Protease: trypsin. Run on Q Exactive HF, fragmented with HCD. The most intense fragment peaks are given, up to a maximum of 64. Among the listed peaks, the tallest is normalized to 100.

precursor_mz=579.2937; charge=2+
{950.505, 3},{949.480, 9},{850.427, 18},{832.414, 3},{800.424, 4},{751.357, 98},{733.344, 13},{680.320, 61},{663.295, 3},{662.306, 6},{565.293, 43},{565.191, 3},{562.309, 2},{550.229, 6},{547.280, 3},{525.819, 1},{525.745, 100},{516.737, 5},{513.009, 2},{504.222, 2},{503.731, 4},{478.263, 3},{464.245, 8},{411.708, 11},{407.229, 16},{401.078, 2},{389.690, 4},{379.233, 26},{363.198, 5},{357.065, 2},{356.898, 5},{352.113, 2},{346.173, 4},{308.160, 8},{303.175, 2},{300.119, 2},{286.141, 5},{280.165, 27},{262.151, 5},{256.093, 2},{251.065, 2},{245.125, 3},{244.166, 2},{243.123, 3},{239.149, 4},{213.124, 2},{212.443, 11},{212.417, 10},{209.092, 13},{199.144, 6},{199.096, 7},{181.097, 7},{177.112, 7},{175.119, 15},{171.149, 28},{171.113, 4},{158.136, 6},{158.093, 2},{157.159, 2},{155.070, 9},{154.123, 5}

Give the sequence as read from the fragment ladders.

Precursor record: m/z 579.2937 | charge 2+ | neutral mass 1156.573 Da.

From a start of water plus a proton (19.018), the y ions read from the C-terminal end:
y1 175.119: +156.101 = R
y2 262.151: +87.032 = S
y3 363.198: +101.047 = T
y4 464.245: +101.047 = T
y5 565.293: +101.048 = T
y6 680.320: +115.027 = D
y7 751.357: +71.037 = A
y8 850.427: +99.070 = V
From the last y ion to the whole peptide (MH+): 307.15 = an open gap

From the N-terminus, the b series, with one proton (1.007) as its origin:
b2 209.092: +208.085 = perhaps A + H (order unknown)
b3 308.160: +99.068 = V
b4 407.229: +99.069 = V
b5 478.263: +71.034 = A

These singly charged ions give only part of the sequence: <208.085>VVADTTTSR.

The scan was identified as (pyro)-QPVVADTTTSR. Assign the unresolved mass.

(pyro)-QP accounts for the 208.085 gap (calc. 208.085).
Calculated mass 1156.572 Da; observed 1156.573 Da.

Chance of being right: 99%
Assigned peaks:
y1+	175.119
y2+	262.151
y3+	363.198
y4+	464.245
y5+	565.293
y6+	680.320
y7+	751.357
y8+	850.427
b2+	209.092
b3+	308.160
b4+	407.229
b5+	478.263
y1-NH3+	158.093
y2-NH3+	245.125
y3-NH3+	346.173
y5-H2O+	547.280
y6-H2O+	662.306
y6-NH3+	663.295
y7-H2O+	733.344
y8-H2O+	832.414
a2+	181.097
a3+	280.165
a4+	379.233
internal-VA	171.113
internal-VV-CO	171.149
internal-VV	199.144
internal-VAD	286.141